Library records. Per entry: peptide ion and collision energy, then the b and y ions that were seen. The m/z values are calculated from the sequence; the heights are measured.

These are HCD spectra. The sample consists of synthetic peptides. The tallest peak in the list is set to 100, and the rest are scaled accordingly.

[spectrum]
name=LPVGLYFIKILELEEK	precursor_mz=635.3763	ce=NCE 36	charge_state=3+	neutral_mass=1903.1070
ProductMz  Height  label
147.113  45  y(1)
211.144  52  b(2)
276.155  55  y(2)
367.234  45  b(4)
405.198  26  y(3)
501.298  18  y(8)^2+
518.282  44  y(4)
631.374  14  y(10)^2+
643.381  5  b(6)
647.325  45  y(5)
712.905  34  y(11)^2+
760.409  83  y(6)
790.450  33  b(7)
797.958  83  y(13)^2+
847.492  44  y(14)^2+
873.493  100  y(7)
896.019  5  y(15)^2+
903.534  7  b(8)
1001.588  90  y(8)
1114.672  49  y(9)
1261.740  33  y(10)
1424.804  6  y(11)

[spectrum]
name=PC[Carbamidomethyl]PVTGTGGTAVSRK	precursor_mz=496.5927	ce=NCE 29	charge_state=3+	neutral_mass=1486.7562
ProductMz  Height  label
147.113  2  y(1)
245.161  1  y(4)^2+
258.091  40  b(2)
280.679  3  y(5)^2+
331.203  3  y(6)^2+
359.714  3  y(7)^2+
388.225  5  y(8)^2+
390.246  5  y(3)
438.749  3  y(9)^2+
454.212  3  b(4)
467.259  2  y(10)^2+
489.314  10  y(4)
517.783  8  y(11)^2+
555.260  2  b(5)
560.352  8  y(5)
567.317  2  y(12)^2+
612.281  2  b(6)
615.844  100  y(13)^2+
661.399  3  y(6)
695.859  9  y(14)^2+
713.329  2  b(7)
718.421  3  y(7)
775.442  4  y(8)
933.511  2  y(10)
1034.559  4  y(11)

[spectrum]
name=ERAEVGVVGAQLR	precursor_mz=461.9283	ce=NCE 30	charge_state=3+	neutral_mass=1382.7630
ProductMz  Height  label
175.119  19  y(1)
288.203  4  y(2)
293.153  2  b(5)^2+
321.664  3  b(6)^2+
322.198  5  y(6)^2+
371.198  3  b(7)^2+
416.262  5  y(3)
486.231  6  b(4)
487.299  11  y(4)
544.320  100  y(5)
585.299  4  b(5)
642.321  58  b(6)
643.389  28  y(6)
741.389  59  b(7)
840.457  2  b(8)

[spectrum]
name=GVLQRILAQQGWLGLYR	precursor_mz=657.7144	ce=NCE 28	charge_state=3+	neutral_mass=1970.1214
ProductMz  Height  label
157.097  11  b(2)
175.119  6  y(1)
270.181  6  b(3)
277.674  2  b(5)^2+
311.190  1  y(5)^2+
334.216  4  b(6)^2+
338.182  10  y(2)
390.758  3  b(7)^2+
398.240  4  b(4)
404.229  4  y(6)^2+
426.277  5  b(8)^2+
451.266  7  y(3)
490.306  10  b(9)^2+
496.769  3  y(8)^2+
508.288  100  y(4)
554.335  22  b(10)^2+
554.341  22  b(5)
560.799  5  y(9)^2+
582.846  15  b(11)^2+
596.317  3  y(10)^2+
621.372  74  y(5)
652.859  1  y(11)^2+
667.425  18  b(6)
675.886  11  b(12)^2+
732.428  7  b(13)^2+
760.938  2  b(14)^2+
780.509  46  b(7)
787.452  11  y(13)^2+
807.451  31  y(6)
851.546  44  b(8)
864.473  94  y(7)
908.023  36  y(15)^2+
979.605  28  b(9)
992.531  36  y(8)
1107.663  7  b(10)
1120.590  8  y(9)
1164.685  19  b(11)
1191.627  11  y(10)
1350.764  2  b(12)

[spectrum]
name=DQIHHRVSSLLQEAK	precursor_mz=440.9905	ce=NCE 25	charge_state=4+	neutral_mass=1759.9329
ProductMz  Height  label
147.113  14  y(1)
218.150  13  y(2)
238.129  3  y(4)^2+
244.093  2  b(2)
294.671  3  y(5)^2+
347.193  12  y(3)
394.202  2  b(6)^2+
475.251  42  y(4)
487.252  8  b(8)^2+
530.768  52  b(9)^2+
587.310  100  b(10)^2+
643.852  22  b(11)^2+

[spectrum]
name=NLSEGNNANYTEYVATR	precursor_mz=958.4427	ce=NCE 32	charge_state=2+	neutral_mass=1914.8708
ProductMz  Height  label
175.119  23  y(1)
228.134  80  b(2)
276.167  24  y(2)
315.166  16  b(3)
347.204  92  y(3)
444.209  3  b(4)
446.272  41  y(4)
501.230  4  b(5)
609.336  60  y(5)
615.273  4  b(6)
729.316  3  b(7)
736.842  1  y(13)^2+
738.378  38  y(6)
800.353  7  b(8)
801.363  3  y(14)^2+
839.426  87  y(7)
914.396  1  b(9)
1002.489  68  y(8)
1077.460  2  b(10)
1116.532  100  y(9)
1187.569  68  y(10)
1301.612  45  y(11)
1415.655  23  y(12)
1472.676  65  y(13)
1601.719  24  y(14)
1688.751  32  y(15)

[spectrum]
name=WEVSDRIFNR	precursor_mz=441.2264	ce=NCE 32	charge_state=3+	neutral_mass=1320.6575
ProductMz  Height  label
175.119  12  y(1)
289.162  3  y(2)
316.129  3  b(2)
353.211  28  y(5)^2+
410.725  4  y(6)^2+
436.230  10  y(3)
454.241  27  y(7)^2+
503.775  68  y(8)^2+
549.314  8  y(4)
568.296  100  y(9)^2+

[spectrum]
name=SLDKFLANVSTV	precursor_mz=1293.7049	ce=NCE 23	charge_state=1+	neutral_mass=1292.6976
ProductMz  Height  label
591.314  9  b(5)
703.398  8  y(7)
704.398  22  b(6)
775.435  38  b(7)
850.467  7  y(8)
889.478  16  b(8)
978.562  8  y(9)
988.546  100  b(9)
1075.578  40  b(10)
1176.626  41  b(11)

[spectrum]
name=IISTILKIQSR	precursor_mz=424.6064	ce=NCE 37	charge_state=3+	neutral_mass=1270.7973
ProductMz  Height  label
175.119  24  y(1)
227.175  15  b(2)
262.151  9  y(2)
316.198  13  y(5)^2+
372.740  11  y(6)^2+
390.210  26  y(3)
415.255  4  b(4)
429.282  6  y(7)^2+
479.806  4  y(8)^2+
503.294  79  y(4)
523.322  10  y(9)^2+
631.389  100  y(5)
744.473  100  y(6)
857.557  26  y(7)
958.604  7  y(8)
1045.636  6  y(9)

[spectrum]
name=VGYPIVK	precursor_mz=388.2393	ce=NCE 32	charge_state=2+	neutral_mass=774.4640
ProductMz  Height  label
147.113  15  y(1)
157.097  15  b(2)
228.663  5  y(4)^2+
246.181  54  y(2)
320.160  2  b(3)
359.265  7  y(3)
417.213  3  b(4)
456.318  100  y(4)
530.297  10  b(5)
619.381  13  y(5)
629.366  1  b(6)
676.403  52  y(6)

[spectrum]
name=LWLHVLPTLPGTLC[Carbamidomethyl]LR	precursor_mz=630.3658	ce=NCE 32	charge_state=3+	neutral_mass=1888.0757
ProductMz  Height  label
175.119  5  y(1)
288.203  2  y(2)
300.171  3  b(2)
325.195  1  b(5)^2+
331.686  1  y(5)^2+
381.737  1  b(6)^2+
408.723  88  y(7)^2+
413.255  1  b(3)
430.263  2  b(7)^2+
448.234  11  y(3)
465.266  2  y(8)^2+
480.787  4  b(8)^2+
550.314  11  b(4)
561.318  10  y(4)
564.316  1  y(10)^2+
649.382  33  b(5)
662.365  17  y(5)
719.387  45  y(6)
762.466  40  b(6)
816.440  100  y(7)
859.519  1  b(7)
929.524  2  y(8)
960.567  12  b(8)
1073.651  7  b(9)
1127.624  1  y(10)

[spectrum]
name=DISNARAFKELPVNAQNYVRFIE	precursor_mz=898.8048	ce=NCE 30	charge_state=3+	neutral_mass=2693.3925
ProductMz  Height  label
148.060  32  y(1)
229.118  43  b(2)
261.145  22  y(2)
316.150  24  b(3)
564.314  52  y(4)
566.791  97  b(10)^2+
623.333  100  b(11)^2+
627.317  8  y(10)^2+
657.331  18  b(6)
663.382  31  y(5)
671.859  29  b(12)^2+
721.394  44  b(13)^2+
725.378  72  y(12)^2+
728.369  26  b(7)
778.415  25  b(14)^2+
781.920  19  y(13)^2+
813.934  19  b(15)^2+
826.446  36  y(6)
875.437  55  b(8)
877.963  20  b(16)^2+
934.984  16  b(17)^2+
940.489  77  y(7)
1003.532  31  b(9)
1016.516  12  b(18)^2+
1068.547  76  y(8)
1132.575  56  b(10)
1139.584  63  y(9)
1217.635  32  b(21)^2+
1233.648  15  y(21)^2+
1245.659  77  b(11)
1253.627  90  y(10)
1352.696  16  y(11)
1449.749  59  y(12)